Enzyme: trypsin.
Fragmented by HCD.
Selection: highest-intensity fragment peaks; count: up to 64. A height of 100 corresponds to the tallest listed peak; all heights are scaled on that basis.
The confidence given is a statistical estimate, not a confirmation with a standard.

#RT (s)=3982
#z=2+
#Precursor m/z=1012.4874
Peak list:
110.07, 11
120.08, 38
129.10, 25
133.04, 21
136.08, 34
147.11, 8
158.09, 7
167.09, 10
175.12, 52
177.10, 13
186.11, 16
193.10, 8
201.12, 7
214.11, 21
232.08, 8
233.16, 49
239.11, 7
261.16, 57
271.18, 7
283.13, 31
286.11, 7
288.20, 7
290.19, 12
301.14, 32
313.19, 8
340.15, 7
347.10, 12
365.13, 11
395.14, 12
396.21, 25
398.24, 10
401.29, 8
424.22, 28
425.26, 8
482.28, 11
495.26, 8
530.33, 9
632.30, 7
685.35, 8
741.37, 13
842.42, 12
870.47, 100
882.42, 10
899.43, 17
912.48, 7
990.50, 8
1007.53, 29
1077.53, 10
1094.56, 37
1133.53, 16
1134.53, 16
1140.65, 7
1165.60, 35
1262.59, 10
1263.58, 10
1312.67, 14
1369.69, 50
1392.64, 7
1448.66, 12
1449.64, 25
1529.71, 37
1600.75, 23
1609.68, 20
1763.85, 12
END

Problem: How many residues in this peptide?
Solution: Residue count: 17.

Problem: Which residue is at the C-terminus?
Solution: R, that is, arginine.

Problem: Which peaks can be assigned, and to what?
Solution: y1 +R at 175.12; y2 +L at 288.20; y3 +L at 401.29; y4 +E at 530.33; y7 +PNE at 870.47; y8 +H at 1007.53; y9 +S at 1094.56; y10 +A at 1165.60; y11 +F at 1312.67; y12 +G at 1369.69; y12++ at 685.35; y13 +C[+57.0215] at 1529.71; y14 +A at 1600.75; y15++ +Y at 882.42; b2 +FL at 261.16; b3 +Y at 424.22; b4 +A at 495.26; y1-NH3 at 158.09; y2-NH3 at 271.18; y8-NH3 at 990.50; y9-NH3 at 1077.53; a2 at 233.16; internal AC[+57.0215] at 232.08; internal C[+57.0215]GF at 365.13; internal YAC[+57.0215] at 395.14; imm(H) at 110.07; imm(F) at 120.08; imm(C(cam)) at 133.04; imm(Y) at 136.08

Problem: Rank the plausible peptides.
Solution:
- FLYAC[+57.0215]GFASHPNEELLR (99%)

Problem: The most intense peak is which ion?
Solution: mz=870.47; ion=y7; description=the last 7 residues (PNEELLR), charge 1+